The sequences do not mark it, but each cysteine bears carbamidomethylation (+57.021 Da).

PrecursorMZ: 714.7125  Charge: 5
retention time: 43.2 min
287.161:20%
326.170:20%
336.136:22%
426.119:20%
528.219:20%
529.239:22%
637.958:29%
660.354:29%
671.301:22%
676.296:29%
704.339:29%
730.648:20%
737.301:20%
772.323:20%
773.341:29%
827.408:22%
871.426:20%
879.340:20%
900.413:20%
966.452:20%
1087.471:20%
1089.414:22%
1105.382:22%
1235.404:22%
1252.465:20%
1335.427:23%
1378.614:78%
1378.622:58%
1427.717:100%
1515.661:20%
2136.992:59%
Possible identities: {"GLNCEQCQDFYQDLPWHPAEDGHTHACRK": 0.60, "none of these": 0.40}
Observed mass: 3568.526 Da
Interpreted peaks: 637.958 is y16 3+, 676.296 is y17 3+, 773.341 is y19 3+, 966.452 is y8, 1105.382 is b9, 1252.465 is b10, 1378.622 is y12, 1515.661 is y13

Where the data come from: The sample was obtained from Mus musculus. Sample details: time: adult. Proteins were subjected to digestion with trypsin. Instrument | TripleTOF 5600.